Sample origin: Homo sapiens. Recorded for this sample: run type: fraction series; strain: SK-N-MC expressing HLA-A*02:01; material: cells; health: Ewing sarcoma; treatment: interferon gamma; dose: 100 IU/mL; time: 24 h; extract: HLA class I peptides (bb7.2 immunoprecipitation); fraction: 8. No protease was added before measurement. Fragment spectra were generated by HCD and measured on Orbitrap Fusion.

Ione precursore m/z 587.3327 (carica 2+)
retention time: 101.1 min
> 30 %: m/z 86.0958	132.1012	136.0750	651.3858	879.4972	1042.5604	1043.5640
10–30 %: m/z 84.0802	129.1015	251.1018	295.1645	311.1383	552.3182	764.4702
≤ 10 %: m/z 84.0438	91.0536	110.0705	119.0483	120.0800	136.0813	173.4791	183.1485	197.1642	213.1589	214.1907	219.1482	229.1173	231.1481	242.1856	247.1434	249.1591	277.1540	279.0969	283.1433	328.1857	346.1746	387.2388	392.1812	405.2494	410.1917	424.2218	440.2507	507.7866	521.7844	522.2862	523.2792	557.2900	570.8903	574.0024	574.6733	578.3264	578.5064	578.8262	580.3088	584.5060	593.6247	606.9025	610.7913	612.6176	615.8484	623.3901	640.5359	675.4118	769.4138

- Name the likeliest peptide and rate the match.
    KLYFVLDYI	99%

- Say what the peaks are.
    132.1012 y_1
  295.1645 y_2
  410.1917 y_3
  523.2792 y_4
  769.4138 y_6
  242.1856 b_2
  405.2494 b_3
  552.3182 b_4
  651.3858 b_5
  764.4702 b_6
  879.4972 b_7
  440.2507 b_7(2+)
  1042.5604 b_8
  521.7844 b_8(2+)
  277.1540 y_2-H2O
  392.1812 y_3-H2O
  387.2388 b_3-H2O
  214.1907 a_2
  623.3901 a_5
  578.3264 parent-H2O(2+)
  213.1589 int(VL)
  219.1482 int(FV-CO)
  229.1173 int(LD)
  247.1434 int(FV)
  251.1018 int(DY-CO)
  279.0969 int(DY)
  283.1433 int(YF-CO)
  311.1383 int(YF)
  328.1857 int(VLD)
  424.2218 int(LYF)
  84.0802 immonium K-NH3
  86.0958 immonium L/I
  120.0800 immonium F
  136.0750 immonium Y
  522.2862 b_8(2+) M+1

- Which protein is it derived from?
  Serine/threonine-protein kinase Sgk1 (SGK1, O00141), residues 171 to 179.

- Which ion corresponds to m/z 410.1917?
  Peak m/z 410.1917 -> y_3: the last 3 residues (DYI), charge 1+.

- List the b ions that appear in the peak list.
  b2, b3, b4, b5, b6, b7 and b8.

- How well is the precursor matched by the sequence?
  The calculated value is m/z 587.3314, and the resulting error is +2.3 ppm.